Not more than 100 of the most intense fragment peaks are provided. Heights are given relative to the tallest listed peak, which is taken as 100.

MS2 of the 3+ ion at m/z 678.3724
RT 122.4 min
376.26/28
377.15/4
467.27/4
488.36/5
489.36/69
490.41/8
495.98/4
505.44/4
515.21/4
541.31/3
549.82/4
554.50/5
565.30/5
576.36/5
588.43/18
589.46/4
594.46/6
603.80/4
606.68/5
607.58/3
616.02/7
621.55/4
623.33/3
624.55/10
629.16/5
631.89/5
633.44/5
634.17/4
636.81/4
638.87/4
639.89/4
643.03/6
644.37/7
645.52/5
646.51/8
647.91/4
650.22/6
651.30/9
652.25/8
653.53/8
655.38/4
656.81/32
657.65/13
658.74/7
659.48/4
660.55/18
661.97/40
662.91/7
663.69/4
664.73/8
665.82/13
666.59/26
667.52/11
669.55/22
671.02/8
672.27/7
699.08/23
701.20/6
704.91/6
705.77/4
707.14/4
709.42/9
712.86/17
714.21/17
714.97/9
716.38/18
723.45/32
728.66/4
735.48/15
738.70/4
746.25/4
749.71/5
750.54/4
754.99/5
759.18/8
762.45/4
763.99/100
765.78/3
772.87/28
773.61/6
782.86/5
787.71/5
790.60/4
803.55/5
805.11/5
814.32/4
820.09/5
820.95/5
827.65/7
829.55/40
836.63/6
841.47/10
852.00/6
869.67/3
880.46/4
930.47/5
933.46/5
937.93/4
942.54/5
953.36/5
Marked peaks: 763.99 (b(12)-H2O²⁺); 489.36 (y(2)); 829.55 (b(13)²⁺); 723.45 (b(11)²⁺); 376.26 (y(1)); 772.87 (b(12)²⁺); 588.43 (y(3)); 490.41 (y(2) iso1); 803.55 (y(5)); 942.54 (b(6)); 565.30 (b(3)); 377.15 (y(1) iso1); 589.46 (y(3) iso1)
Best hit: [TMT6plex]-HVVFDDSSNQSVLK[TMT6plex] (very strong, 98%)
Mods: a TMT 6/10/11-plex tag on the N-terminus and a TMT 6/10/11-plex tag on K14 | Calculated monoisotopic mass: 2032.0995 Da | Matched intensity: 34% | Protein: Carbonic anhydrase 1 (Ca1, B0BNN3) | Species: Rattus norvegicus | Residues whose order the peaks leave open: H1-V3, F4-D6, S7-N9, Q10-S11

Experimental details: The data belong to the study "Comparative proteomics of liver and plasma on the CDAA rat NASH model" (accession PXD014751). Sample source (organism): Rattus norvegicus. Rats were fed a choline-deficient L-amino acid-defined (CDAA) diet with cholesterol to induce NASH or a choline-supplemented (CSAA) control diet, and liver and plasma were profiled by TMT proteomics at 12 weeks to find fibrosis-predictive plasma biomarkers. Healthy and diseased animals were distributed equally across TMT plexes, and the results were integrated with liver RNA-Seq and histology. Proteins were cut into peptides with trypsin. Note that the data were acquired on Orbitrap Fusion Lumos with CID fragmentation. Low-resolution MS/MS; allow 0.5 m/z on fragment masses.